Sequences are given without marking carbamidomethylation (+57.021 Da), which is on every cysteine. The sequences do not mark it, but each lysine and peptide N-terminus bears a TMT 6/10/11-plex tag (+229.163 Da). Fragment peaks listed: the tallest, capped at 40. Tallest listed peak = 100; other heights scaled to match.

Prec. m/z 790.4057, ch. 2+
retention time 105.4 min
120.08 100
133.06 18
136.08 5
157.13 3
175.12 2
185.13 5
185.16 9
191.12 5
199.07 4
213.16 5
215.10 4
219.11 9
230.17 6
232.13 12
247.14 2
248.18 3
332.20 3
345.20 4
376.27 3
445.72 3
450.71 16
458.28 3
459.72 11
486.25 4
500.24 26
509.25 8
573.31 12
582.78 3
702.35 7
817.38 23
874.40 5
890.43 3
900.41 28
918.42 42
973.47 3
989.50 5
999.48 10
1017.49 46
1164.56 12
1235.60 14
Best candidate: DLDEDTVFALVN [0.99]
Elemental formula: C67[13C]4H111N14[15N]O25; Theoretical neutral mass: 1578.7980 Da; Mass error: -0.7 ppm; Order not fixed by the main ion series: none
Assigned peaks: 120.08: immonium F, 1017.49: b7, 918.42: b6, 900.41: b6-H2O, 817.38: b5, 133.06: y1, 1235.60: b9, 573.31: b3, 232.13: y2, 1164.56: b8, 999.48: b7-H2O, 219.11: internal-FA, 185.16: internal-LV-CO, 702.35: b4, 230.17: tag ion, 213.16: internal-LV, 989.50: y9-H2O, 185.13: internal-AL, 191.12: internal-FA-CO, 215.10: y2-NH3, 345.20: b1, 458.28: b2, 332.20: internal-FAL, 157.13: internal-AL-CO, 890.43: a6, 247.14: internal-VF

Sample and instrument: The biological material was derived from Canis lupus. The sample: material: serum. Protein digestion was performed with trypsin. Mass spectrometer used: Q Exactive.